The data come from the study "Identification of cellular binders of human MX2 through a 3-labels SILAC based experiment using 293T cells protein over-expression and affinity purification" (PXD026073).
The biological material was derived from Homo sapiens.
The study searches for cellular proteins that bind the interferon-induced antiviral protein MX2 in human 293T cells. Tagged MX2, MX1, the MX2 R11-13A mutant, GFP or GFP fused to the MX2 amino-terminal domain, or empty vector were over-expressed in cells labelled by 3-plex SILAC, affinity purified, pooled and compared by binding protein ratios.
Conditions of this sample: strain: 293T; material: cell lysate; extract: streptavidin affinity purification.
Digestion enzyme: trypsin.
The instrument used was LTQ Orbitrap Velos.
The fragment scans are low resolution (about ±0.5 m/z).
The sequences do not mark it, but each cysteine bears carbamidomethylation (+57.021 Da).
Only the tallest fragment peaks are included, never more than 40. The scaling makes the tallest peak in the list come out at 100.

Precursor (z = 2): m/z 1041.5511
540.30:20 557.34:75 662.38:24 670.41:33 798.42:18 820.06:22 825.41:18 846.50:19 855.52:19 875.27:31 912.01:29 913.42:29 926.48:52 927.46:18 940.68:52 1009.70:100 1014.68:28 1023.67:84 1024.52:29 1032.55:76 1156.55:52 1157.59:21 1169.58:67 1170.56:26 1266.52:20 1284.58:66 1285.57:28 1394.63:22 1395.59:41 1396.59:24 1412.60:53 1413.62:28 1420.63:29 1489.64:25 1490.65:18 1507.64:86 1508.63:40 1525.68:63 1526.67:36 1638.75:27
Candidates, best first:
  AMLQLLQDKDTYSW(ox)LLK	0.75
Precursor neutral mass: 2081.088 Da
Fragment matches: y5 (662.38), y6 (825.41), y7 (926.48), y9 (1169.58), y10 (1284.58), y11 (1412.60), y12 (1525.68), y13 (1638.75), y13++ (820.06), y15++ (940.68), b5 (557.34), b6 (670.41), b7 (798.42), b8 (913.42), b10 (1156.55), b12 (1420.63), b13 (1507.64), b14++ (855.52), b15++ (912.01), y10-H2O (1266.52), y11-H2O (1394.63), y11-NH3 (1395.59), b5-NH3 (540.30), b13-H2O (1489.64), parent-H2O++ (1032.55), y7 iso1 (927.46), b10 iso1 (1157.59), y9 iso1 (1170.56), y10 iso1 (1285.57), y11-NH3 iso1 (1396.59), y11 iso1 (1413.62), b13 iso1 (1508.63), y12 iso1 (1526.67)